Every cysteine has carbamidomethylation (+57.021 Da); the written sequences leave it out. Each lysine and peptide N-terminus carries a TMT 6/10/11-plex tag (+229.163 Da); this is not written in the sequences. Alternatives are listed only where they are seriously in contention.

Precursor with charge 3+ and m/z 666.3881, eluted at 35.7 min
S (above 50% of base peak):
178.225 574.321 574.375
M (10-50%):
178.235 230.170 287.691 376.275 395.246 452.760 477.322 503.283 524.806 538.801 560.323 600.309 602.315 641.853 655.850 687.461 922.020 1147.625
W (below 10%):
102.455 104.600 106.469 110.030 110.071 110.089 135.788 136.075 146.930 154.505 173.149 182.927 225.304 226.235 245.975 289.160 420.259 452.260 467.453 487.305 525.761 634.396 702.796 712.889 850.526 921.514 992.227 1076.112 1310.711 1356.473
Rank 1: SKDDTAAYLPTK (confident)
PTMs: only the fixed ones; Molecular formula: C81[13C]12H152N17[15N]3O27; Monoisotopic mass: 1996.1449 Da; Mass error: -1.2 ppm; Matched intensity: 64%; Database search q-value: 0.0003
Fragment ions: 574.375: y3, 574.321: b7^2+, 538.801: b6^2+, 452.760: b4^2+, 655.850: b8^2+, 230.170: cleaved tag, 376.275: y1, 477.322: y2, 287.691: y3^2+, 395.246: b3^2+, 687.461: y4, 503.283: b5^2+, 1147.625: b7, 136.075: Y immonium, 850.526: y5

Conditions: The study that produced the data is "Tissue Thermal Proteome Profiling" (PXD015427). Sampled organism(s): Rattus norvegicus. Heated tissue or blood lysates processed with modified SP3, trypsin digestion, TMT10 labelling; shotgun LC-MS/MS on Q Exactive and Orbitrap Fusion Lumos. Proteolytic enzyme: trypsin. Peptides were fragmented with HCD.